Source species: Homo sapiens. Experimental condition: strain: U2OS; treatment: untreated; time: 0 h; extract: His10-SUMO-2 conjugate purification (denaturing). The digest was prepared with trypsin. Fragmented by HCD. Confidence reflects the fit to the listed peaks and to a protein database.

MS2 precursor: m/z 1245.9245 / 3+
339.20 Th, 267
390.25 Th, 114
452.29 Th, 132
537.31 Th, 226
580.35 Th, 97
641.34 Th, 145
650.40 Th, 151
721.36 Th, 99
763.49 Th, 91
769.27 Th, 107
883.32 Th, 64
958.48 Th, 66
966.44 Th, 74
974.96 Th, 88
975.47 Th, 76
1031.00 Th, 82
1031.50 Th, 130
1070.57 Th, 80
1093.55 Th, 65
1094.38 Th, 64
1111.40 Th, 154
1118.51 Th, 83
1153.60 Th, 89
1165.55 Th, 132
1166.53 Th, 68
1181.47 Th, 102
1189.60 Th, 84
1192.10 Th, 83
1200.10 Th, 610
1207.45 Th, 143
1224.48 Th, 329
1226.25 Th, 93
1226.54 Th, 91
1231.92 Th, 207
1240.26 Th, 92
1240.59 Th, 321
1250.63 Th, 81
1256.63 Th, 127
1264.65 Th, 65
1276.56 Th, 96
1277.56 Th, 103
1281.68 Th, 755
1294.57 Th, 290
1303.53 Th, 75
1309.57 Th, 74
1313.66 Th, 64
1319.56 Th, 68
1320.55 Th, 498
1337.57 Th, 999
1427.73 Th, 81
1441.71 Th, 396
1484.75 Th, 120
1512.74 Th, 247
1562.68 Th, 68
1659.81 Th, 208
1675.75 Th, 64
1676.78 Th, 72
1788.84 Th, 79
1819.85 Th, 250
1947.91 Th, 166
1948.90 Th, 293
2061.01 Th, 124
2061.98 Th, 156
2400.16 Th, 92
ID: (+43.01)-EATDDGHNNNLLPQIIQC(+57.02)FAC(+57.02)PNC(+57.02)FLLFSRK
ID confidence: 99%
Precursor mass error: +3.3 ppm; Matched intensity: 71%; Cleavages seen: 18 of 30; Protein: E3 SUMO-protein ligase ZNF451 (ZNF451, Q9Y4E5); Location: 235-265; Organism: Homo sapiens; Residues the ladder does not order: E1-H7, P13-Q14, C24-L26, S29-K31
Peak assignments:
* 339.20 = int(LPQ)
* 390.25 = y3
* 452.29 = int(LLPQ)
* 537.31 = y4
* 580.35 = int(PQIIQ)
* 641.34 = y10^2
* 650.40 = y5
* 721.36 = y11^2
* 769.27 = b7
* 883.32 = b8
* 1031.00 = y16^2
* 1031.50 = y16^2 13C
* 1070.57 = y8
* 1094.38 = b10-17
* 1111.40 = b10
* 1200.10 = y19^2
* 1207.45 = b11-17
* 1224.48 = b11
* 1256.63 = y20^2
* 1264.65 = y10-17
* 1276.56 = b22^2
* 1281.68 = y10
* 1309.57 = a12
* 1319.56 = b12-18
* 1320.55 = b12-17
* 1337.57 = b12
* 1441.71 = y11
* 1512.74 = y12
* 1562.68 = b14
* 1659.81 = y13
* 1788.84 = b16
* 1819.85 = y14
* 1947.91 = y15
* 1948.90 = y15 13C
* 2061.01 = y16